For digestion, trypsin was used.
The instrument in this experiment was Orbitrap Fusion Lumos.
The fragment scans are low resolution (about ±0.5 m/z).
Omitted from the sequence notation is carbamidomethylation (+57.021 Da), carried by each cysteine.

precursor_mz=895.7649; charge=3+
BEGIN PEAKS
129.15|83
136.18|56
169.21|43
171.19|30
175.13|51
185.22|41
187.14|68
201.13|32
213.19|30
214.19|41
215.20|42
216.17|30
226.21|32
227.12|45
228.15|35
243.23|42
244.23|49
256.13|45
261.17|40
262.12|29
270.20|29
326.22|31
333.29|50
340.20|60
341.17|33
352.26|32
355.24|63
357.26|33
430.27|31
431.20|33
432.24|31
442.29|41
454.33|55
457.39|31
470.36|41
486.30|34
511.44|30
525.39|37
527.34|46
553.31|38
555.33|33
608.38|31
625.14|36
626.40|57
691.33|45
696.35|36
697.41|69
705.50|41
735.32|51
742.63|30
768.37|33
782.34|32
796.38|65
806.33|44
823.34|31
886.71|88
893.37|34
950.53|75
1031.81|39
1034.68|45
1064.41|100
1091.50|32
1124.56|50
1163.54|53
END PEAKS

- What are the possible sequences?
  IEKDWYTLM(+15.99)NVIVNGSASEADSAR
How sure: very high, 99%
Runners-up: nothing close

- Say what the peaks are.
  y11: 1064.41
y10: 950.53
imm. Y: 136.18
y12: 1163.54
y1: 175.13
y7: 735.32
y3: 333.29
y8: 806.33
b2: 243.23
a2: 215.20
b11++: 705.50
b8++: 525.39
y9: 893.37
b4: 486.30

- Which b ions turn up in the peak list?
  b2, b4, b8 and b11.

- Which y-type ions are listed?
  y1, y3, y7, y8, y9, y10, y11 and y12.